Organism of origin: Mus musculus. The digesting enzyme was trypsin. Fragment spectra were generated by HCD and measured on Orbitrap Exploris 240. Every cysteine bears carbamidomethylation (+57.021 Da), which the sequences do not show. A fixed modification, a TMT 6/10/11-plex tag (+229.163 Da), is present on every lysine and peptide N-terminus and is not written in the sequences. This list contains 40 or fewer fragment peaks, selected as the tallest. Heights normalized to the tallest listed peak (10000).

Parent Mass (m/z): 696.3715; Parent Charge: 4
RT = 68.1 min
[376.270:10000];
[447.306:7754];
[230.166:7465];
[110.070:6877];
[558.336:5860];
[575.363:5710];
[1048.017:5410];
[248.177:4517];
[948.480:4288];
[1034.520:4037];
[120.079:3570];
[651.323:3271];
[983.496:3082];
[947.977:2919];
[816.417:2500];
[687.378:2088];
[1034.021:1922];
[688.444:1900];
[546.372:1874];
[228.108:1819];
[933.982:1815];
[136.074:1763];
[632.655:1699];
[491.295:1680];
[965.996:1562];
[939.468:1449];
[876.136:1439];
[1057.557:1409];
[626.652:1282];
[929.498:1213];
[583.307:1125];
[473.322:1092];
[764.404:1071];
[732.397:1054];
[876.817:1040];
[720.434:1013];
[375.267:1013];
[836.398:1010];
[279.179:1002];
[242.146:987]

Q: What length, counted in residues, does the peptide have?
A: Residues: 20.

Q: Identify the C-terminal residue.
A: It is lysine (K).

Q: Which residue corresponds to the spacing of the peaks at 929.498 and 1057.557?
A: With a residue mass of 128.059, glutamine (Q) matches the gap of 128.059.

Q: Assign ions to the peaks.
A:
| m/z | ion |
|---|---|
| 376.270 | y1 +K |
| 447.306 | y2 +A |
| 575.363 | y3 +Q |
| 688.444 | y4 +I |
| 558.336 | b3 +SIQ |
| 687.378 | b4 +E |
| 816.417 | b5 +E |
| 929.498 | b6 +L |
| 1057.557 | b7 +Q |
| 732.397 | b10 2+ +HLR |
| 947.977 | b14 2+ |
| 983.496 | b15 2+ +A |
| 1048.017 | b16 2+ +E |
| 939.468 | b14-NH3 2+ |
| 242.146 | internal IQ |
| 110.070 | immonium H |
| 230.166 | intact tag |
| 948.480 | b14 2+ isotope |

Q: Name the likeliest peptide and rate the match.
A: SIQEELQHLRQSSEAEIQAK
Assignment confidence: 0.99

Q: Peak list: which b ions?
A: b3, b4, b5, b6, b7, b10, b14, b15 and b16.

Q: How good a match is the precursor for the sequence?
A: With a calculated m/z of 696.3829, the error comes to -16.4 ppm.